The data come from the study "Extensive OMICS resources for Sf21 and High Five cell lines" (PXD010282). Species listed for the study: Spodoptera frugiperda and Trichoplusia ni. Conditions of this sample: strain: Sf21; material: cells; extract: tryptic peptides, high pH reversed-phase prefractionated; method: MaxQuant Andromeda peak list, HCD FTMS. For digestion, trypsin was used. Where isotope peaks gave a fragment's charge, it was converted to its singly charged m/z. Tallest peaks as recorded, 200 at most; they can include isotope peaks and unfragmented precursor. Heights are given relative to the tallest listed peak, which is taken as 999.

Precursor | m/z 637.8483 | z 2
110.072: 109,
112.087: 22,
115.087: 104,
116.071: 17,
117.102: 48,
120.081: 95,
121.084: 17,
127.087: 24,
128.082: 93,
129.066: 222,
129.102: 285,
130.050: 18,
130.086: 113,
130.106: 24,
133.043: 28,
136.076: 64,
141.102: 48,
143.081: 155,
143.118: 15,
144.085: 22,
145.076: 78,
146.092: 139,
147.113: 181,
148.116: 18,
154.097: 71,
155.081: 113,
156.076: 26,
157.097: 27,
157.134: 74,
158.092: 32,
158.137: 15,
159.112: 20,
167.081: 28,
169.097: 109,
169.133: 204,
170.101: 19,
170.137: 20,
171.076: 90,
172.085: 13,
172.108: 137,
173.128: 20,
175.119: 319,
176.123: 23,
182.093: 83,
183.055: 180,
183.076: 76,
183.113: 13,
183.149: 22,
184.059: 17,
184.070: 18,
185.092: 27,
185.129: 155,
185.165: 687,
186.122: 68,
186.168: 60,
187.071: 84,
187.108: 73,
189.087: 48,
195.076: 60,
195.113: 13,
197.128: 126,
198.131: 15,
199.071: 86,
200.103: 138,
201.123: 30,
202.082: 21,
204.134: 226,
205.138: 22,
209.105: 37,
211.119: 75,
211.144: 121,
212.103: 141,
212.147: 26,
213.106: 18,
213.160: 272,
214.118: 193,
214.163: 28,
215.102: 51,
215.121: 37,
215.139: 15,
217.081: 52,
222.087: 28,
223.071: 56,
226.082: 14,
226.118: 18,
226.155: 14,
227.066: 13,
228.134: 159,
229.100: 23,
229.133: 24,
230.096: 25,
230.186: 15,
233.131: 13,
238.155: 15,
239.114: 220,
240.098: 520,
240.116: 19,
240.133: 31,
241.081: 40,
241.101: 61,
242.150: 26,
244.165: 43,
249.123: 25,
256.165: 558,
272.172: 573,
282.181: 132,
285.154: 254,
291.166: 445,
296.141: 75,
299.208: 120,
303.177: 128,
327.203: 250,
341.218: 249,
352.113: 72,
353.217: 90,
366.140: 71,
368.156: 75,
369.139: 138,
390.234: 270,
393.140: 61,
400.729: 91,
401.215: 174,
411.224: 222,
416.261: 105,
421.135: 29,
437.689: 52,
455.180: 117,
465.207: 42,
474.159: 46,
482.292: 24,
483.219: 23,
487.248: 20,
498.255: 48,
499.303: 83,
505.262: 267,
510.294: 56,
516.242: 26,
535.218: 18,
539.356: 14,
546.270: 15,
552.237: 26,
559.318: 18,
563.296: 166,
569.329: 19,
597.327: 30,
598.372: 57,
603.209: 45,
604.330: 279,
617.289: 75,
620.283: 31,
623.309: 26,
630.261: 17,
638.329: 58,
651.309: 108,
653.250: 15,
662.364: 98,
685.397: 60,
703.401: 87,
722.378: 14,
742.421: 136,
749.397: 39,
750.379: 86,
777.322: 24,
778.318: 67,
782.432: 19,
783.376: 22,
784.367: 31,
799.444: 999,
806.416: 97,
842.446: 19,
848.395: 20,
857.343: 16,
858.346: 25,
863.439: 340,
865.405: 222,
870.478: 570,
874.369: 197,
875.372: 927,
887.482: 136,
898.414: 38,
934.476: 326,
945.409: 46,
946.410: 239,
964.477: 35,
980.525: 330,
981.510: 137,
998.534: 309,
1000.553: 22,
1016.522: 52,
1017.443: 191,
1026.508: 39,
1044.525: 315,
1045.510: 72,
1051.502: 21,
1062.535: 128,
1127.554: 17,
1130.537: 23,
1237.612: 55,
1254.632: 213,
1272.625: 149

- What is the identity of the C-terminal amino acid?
  It is arginine (R).

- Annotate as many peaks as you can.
  799.44  y8-CH4SO
185.17  a2
870.48  y9-CH4SO
863.44  y8
934.48  y9
175.12  y1
1044.53  y10-H2O
998.53  y10-CH4SO
213.16  b2
341.22  b3
563.30  y4
742.42  y7-CH4SO
1062.54  y10
303.18  y2
416.26  y3
662.36  y5
806.42  y7
1045.51  y10-NH3
186.17  a2 M+1
685.40  y6-CH4SO
749.40  y6
158.09  y1-NH3
214.16  b2 M+1
176.12  y1 M+1
112.09  Imm-R-NH3
546.27  y4-NH3

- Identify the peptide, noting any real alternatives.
  - IVQAGGSVM(+15.99)IQR (99%)

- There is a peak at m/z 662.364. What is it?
  At m/z 662.364: y5, corresponding to the last 5 residues (VMIQR), charge 1+.

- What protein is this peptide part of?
  Protein phosphatase 1B (LOC118275876, A0A2H1V8M8, Spodoptera frugiperda), residues 168 to 179 (other genes whose proteins hold it: 1).